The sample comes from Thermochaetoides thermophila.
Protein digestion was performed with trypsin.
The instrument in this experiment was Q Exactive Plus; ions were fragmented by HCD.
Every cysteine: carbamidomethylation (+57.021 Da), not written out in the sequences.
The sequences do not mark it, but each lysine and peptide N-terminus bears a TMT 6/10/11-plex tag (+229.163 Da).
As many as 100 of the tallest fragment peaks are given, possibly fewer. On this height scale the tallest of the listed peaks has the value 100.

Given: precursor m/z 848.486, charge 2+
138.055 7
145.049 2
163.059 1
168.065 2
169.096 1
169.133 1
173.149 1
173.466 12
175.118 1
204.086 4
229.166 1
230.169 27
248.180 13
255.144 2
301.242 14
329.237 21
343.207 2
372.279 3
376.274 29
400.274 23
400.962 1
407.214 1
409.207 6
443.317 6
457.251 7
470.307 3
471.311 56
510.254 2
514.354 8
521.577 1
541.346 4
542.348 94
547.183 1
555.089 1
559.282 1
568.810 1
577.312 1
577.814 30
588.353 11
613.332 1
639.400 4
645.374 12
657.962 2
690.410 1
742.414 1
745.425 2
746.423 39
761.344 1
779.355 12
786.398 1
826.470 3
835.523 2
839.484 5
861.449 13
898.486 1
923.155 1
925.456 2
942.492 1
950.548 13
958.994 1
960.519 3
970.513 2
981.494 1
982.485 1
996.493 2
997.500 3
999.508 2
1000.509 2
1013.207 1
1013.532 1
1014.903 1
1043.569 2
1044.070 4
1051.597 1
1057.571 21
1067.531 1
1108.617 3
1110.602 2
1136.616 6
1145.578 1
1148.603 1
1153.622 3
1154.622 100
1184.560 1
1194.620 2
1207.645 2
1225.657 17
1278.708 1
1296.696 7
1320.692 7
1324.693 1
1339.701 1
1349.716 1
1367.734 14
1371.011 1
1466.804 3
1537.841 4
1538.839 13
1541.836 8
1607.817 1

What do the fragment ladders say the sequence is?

The precursor is at m/z 848.486, its charge is 2+, and its neutral mass is 1694.957 Da.

Series: y; read from: C-terminus; start: water plus a proton (19.018):
y1 376.274: +357.256 = K(+229.16)
y3 588.353: +212.079 = a gap that could be D + P
y4 645.374: +57.021 = G
y5 746.423: +101.049 = T
y6 861.449: +115.026 = D
y7 960.519: +99.070 = V
y8 1057.571: +97.052 = P
y9 1154.622: +97.051 = P
y10 1225.657: +71.035 = A
y11 1296.696: +71.039 = A
y12 1367.734: +71.038 = A
Gap between the last y ion and the whole peptide (MH+): 328.23 = V with the terminal +229.16

b series from the N-terminal end, starting value H+ (1.007):
b1 329.237: +328.230 = V with the terminal +229.16
b2 400.274: +71.037 = A
b3 471.311: +71.037 = A
b4 542.348: +71.037 = A
b5 639.400: +97.052 = P
b7 835.523: +196.123 = a gap that could be P + V
b8 950.548: +115.025 = D
b9 1051.597: +101.049 = T
b10 1108.617: +57.020 = G
b12 1320.692: +212.075 = a gap that could be D + P
From the final b ion to the full peptide (MH+, water subtracted): 357.26 = K(+229.16)

These steps get as far as VAAAPPVDTG<212.075>K, leaving the gaps open.

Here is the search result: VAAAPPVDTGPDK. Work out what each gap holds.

The gap of 212.075 is PD, calculated 212.080.
Its calculated mass is 1694.961 Da, and the precursor gives 1694.957.

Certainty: secure
Annotated peaks: {"internal AP": 169.10, "intact tag": 230.17, "a1+": 301.24, "b1+": 329.24, "a2+": 372.28, "y1+": 376.27, "b2+": 400.27, "internal PPVD": 409.21, "a3+": 443.32, "b3+": 471.31, "internal PPVDT": 510.25, "a4+": 514.35, "b4+": 542.35, "y9-H2O++": 568.81, "y9++": 577.81, "y3+": 588.35, "y10++": 613.33, "b5+": 639.40, "y4+": 645.37, "y5+": 746.42, "b7+": 835.52, "prec-H2O++": 839.48, "y6+": 861.45, "b8+": 950.55, "y7+": 960.52, "b9+": 1051.60, "y8+": 1057.57, "b10+": 1108.62, "y9-H2O+": 1136.62, "y9+": 1154.62, "y10-H2O+": 1207.65, "y10+": 1225.66, "y11+": 1296.70, "b12+": 1320.69, "y12-H2O+": 1349.72, "y12+": 1367.73}